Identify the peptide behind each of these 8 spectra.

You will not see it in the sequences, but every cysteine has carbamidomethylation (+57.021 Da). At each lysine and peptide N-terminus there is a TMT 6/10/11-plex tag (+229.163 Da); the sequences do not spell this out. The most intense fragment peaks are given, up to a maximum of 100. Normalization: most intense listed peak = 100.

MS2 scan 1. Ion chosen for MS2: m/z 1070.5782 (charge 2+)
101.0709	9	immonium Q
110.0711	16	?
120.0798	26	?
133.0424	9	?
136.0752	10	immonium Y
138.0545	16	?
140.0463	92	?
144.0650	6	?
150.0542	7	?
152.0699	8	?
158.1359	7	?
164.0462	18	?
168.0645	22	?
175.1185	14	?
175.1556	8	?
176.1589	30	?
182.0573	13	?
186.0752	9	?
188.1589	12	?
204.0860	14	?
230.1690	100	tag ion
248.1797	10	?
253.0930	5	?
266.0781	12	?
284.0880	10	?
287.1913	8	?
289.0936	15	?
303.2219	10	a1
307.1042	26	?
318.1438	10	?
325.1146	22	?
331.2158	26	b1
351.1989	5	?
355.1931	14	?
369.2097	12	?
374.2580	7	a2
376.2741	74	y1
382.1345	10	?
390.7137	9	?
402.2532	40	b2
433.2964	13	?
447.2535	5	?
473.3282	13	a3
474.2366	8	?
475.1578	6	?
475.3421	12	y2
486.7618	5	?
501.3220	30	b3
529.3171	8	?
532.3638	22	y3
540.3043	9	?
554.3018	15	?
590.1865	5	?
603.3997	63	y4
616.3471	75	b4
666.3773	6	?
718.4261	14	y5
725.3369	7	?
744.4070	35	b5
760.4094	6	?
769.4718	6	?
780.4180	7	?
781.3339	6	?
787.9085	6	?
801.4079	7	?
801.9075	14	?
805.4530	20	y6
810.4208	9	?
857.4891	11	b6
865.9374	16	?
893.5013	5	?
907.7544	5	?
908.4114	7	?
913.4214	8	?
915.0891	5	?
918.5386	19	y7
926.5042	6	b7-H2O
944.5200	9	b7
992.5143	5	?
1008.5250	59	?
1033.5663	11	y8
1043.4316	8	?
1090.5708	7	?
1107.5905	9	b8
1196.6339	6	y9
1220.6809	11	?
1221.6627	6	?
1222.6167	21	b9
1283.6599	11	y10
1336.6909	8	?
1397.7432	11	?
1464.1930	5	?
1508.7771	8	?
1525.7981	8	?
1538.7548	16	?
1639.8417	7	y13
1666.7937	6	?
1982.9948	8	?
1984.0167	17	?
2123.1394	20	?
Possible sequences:
#1 TAVDQLSYDISDAGVK, 0.99
Intensity explained: 43% | Protein's organism: Nematostella vectensis

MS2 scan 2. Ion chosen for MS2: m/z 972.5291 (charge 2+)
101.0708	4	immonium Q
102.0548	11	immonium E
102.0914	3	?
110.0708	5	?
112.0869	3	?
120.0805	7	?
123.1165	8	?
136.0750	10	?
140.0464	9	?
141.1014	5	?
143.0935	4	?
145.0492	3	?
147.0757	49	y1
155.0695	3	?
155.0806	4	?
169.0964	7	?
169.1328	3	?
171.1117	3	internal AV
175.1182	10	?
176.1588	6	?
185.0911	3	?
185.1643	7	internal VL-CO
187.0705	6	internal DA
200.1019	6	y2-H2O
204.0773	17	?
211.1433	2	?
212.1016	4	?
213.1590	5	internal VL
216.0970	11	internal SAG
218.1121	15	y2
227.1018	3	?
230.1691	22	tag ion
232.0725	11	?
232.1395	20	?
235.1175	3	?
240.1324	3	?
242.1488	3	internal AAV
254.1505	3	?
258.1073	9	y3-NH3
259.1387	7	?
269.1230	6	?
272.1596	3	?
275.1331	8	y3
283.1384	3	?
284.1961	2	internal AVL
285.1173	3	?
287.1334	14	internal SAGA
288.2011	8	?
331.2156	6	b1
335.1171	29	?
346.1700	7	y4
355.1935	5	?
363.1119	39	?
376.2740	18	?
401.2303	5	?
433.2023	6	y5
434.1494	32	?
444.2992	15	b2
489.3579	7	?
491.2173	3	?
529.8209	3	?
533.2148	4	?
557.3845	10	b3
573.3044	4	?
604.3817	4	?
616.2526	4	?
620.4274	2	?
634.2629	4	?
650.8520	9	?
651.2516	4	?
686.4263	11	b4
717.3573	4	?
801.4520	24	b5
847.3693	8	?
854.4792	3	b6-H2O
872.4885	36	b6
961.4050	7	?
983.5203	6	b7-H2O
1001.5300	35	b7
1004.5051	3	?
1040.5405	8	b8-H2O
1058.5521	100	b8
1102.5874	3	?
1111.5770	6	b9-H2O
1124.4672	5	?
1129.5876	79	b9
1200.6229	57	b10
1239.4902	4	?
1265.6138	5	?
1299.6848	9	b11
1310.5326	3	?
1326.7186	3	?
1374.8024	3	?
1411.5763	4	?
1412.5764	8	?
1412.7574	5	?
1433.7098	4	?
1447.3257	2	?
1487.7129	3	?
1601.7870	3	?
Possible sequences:
#1 TILEDAEGAAVLVSAGAQ, 0.99
Intensity explained: 57%

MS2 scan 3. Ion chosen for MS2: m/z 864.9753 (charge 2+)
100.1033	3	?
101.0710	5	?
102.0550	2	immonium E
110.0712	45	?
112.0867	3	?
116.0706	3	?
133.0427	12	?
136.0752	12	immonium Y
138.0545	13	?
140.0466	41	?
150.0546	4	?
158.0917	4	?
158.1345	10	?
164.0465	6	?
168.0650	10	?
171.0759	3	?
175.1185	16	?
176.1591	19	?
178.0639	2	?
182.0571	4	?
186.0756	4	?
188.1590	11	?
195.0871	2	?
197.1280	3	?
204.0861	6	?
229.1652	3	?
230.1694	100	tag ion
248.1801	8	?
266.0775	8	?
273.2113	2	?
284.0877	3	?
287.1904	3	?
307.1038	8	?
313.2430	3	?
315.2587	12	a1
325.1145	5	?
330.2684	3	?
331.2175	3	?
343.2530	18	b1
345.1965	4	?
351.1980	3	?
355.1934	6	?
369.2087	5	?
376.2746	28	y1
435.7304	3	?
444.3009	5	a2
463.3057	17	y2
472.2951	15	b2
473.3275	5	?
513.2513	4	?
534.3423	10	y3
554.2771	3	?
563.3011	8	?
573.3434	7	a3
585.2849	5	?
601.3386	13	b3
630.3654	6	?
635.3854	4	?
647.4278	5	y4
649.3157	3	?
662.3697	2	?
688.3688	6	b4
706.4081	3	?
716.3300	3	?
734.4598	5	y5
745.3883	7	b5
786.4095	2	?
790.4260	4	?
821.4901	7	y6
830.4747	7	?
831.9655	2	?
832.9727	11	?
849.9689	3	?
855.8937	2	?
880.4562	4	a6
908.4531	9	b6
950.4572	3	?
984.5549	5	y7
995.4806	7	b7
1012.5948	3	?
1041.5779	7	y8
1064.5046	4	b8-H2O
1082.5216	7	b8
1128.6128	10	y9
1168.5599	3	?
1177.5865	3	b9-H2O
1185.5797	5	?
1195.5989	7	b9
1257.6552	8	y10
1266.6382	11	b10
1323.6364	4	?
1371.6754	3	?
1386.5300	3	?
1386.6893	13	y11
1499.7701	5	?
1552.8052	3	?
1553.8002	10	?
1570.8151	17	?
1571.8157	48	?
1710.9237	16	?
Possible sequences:
#1 LEESGYSSLASK, 0.99
Intensity explained: 42% | Protein's organism: Nematostella vectensis

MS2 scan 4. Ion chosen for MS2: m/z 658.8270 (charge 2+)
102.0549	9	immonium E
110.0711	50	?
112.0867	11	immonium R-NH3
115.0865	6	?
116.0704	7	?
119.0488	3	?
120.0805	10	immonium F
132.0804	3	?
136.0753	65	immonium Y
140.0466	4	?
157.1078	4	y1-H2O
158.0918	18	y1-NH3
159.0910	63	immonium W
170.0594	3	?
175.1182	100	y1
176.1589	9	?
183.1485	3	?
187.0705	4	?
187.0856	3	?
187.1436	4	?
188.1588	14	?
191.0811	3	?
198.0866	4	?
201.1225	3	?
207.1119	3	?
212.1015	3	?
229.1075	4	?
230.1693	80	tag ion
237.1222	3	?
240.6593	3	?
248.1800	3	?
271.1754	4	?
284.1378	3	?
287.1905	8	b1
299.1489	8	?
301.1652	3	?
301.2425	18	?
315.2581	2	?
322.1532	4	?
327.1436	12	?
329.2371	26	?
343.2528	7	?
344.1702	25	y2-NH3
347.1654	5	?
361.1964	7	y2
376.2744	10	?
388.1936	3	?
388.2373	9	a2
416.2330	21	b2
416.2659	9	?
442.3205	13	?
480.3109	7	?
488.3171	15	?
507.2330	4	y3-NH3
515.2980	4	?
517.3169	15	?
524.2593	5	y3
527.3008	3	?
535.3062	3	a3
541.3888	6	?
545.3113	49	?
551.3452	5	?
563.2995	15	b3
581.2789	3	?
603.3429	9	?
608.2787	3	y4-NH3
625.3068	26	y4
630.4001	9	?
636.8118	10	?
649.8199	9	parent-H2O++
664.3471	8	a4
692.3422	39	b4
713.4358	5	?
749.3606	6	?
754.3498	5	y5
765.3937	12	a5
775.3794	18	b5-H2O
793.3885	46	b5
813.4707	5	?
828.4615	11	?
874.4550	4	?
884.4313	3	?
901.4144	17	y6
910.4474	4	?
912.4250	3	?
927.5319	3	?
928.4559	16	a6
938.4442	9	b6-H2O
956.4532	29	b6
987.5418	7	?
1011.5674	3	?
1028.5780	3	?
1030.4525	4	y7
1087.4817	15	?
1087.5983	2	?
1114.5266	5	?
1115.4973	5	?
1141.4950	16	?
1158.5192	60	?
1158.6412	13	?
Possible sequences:
#1 GEFETYWR, 0.99
Intensity explained: 55% | Protein's organism: Nematostella vectensis

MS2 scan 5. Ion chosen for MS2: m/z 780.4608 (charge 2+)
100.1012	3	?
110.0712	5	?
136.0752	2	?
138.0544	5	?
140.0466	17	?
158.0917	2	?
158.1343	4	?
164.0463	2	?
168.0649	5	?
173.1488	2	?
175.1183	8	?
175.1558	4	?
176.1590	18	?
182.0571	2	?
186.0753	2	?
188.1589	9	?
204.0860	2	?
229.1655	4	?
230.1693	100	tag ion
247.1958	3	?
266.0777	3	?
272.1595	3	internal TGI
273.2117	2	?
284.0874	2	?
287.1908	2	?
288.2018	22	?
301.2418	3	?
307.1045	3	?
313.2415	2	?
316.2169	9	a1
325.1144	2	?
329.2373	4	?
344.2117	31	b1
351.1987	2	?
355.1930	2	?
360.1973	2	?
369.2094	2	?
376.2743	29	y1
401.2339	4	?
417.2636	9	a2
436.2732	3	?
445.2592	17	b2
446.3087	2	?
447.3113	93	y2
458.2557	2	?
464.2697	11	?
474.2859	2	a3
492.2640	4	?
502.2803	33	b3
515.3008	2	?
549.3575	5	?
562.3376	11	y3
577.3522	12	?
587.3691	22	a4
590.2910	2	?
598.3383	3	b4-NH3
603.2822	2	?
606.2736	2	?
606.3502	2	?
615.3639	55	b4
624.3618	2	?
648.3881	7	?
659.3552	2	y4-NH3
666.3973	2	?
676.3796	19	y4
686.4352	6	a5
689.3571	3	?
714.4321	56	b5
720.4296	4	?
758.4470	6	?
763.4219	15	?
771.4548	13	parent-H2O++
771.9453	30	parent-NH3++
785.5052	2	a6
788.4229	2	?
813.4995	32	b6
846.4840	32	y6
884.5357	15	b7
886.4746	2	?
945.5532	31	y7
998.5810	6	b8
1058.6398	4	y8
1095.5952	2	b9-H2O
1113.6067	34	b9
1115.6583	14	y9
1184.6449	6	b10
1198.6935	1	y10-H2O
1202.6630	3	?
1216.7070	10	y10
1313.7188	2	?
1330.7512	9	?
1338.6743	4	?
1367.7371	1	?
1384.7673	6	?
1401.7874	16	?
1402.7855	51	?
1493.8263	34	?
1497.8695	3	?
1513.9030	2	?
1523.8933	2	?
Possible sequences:
#1 NTGIVVANDAK, 0.99
Intensity explained: 66% | Protein's organism: Nematostella vectensis

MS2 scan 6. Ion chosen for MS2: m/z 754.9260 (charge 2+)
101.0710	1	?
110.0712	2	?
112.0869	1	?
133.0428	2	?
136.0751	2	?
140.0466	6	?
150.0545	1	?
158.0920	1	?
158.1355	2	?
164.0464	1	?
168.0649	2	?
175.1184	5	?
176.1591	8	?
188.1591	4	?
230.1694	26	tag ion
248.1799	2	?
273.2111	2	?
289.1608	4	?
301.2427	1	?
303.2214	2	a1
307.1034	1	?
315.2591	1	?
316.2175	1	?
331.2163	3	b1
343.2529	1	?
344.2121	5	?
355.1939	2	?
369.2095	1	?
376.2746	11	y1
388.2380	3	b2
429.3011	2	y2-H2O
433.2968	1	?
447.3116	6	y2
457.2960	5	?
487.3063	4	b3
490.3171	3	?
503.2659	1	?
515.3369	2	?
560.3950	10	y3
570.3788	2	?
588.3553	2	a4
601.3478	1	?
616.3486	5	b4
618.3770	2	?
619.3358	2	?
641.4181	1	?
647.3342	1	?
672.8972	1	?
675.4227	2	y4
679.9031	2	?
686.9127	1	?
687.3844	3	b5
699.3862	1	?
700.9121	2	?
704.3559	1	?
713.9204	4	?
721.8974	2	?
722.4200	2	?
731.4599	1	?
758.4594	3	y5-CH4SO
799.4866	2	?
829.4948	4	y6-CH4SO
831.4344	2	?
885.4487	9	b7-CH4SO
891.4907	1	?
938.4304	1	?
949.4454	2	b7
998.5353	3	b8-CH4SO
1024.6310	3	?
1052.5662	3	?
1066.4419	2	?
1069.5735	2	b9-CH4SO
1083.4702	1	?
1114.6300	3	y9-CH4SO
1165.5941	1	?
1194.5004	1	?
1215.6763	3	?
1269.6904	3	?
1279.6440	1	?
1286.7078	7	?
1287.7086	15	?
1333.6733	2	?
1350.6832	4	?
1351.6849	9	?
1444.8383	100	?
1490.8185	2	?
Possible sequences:
#1 TGVEAM(ox)DIAK, 0.90
Intensity explained: 28%

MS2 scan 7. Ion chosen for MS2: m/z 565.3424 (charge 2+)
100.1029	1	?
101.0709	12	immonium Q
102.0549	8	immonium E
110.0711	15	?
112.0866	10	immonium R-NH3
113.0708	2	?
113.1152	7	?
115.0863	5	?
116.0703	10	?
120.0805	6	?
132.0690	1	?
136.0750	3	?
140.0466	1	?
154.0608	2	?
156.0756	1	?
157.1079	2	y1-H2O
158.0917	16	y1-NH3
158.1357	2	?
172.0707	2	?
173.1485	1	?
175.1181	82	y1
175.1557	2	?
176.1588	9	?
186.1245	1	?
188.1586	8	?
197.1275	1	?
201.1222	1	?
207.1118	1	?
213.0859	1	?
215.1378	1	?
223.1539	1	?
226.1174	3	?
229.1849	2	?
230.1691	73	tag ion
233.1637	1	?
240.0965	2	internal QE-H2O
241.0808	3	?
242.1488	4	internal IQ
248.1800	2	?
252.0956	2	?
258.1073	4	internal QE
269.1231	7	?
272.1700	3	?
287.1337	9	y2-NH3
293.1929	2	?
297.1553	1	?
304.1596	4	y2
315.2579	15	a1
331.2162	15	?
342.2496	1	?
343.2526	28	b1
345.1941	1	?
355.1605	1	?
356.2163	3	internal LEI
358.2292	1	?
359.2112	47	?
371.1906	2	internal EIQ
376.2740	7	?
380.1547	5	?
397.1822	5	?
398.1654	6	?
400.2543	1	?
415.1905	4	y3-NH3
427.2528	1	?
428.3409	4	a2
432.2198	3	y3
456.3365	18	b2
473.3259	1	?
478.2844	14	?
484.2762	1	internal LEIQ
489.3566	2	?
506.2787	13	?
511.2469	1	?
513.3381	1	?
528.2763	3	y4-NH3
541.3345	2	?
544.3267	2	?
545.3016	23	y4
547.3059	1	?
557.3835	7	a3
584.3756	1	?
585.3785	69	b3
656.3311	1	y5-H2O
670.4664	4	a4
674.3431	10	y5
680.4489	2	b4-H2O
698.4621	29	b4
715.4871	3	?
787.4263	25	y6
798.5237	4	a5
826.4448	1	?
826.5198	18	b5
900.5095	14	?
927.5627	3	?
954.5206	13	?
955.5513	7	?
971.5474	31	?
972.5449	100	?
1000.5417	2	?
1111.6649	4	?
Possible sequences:
#1 LLEIQER, 0.99
Intensity explained: 54% | Protein's organism: Nematostella vectensis

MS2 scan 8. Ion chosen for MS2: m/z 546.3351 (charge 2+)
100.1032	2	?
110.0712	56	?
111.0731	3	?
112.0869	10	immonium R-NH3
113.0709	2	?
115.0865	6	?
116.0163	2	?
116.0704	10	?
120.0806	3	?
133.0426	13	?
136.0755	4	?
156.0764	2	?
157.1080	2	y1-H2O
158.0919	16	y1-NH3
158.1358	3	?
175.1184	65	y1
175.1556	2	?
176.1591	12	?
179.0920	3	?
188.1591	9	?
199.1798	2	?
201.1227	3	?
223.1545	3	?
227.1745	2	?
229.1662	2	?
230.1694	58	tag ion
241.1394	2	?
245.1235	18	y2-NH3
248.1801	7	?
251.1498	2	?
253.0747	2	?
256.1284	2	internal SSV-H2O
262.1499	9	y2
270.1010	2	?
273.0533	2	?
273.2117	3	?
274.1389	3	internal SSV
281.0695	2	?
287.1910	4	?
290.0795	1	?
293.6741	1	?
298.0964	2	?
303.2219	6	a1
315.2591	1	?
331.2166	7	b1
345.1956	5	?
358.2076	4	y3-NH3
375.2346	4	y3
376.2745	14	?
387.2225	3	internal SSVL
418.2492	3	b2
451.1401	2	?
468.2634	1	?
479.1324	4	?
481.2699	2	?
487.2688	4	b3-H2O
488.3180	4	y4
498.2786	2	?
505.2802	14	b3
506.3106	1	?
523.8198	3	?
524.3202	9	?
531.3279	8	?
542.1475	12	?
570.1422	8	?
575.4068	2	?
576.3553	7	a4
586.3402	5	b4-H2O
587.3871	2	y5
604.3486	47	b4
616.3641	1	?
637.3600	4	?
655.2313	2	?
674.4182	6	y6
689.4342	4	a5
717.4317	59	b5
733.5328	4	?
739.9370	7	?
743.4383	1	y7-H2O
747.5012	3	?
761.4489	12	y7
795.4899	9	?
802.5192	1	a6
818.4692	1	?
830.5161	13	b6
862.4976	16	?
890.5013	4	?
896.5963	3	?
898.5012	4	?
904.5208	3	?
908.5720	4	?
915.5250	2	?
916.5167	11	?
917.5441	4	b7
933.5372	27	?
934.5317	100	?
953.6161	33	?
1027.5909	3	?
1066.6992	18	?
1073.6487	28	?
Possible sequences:
#1 TSSVLISR, 0.99
Intensity explained: 42%

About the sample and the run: Sample source (organism): Nematostella vectensis. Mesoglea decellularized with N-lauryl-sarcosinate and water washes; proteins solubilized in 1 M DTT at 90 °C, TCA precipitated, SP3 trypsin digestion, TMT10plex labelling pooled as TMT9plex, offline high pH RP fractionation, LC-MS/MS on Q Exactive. For digestion, trypsin was used. Instrument: Q Exactive.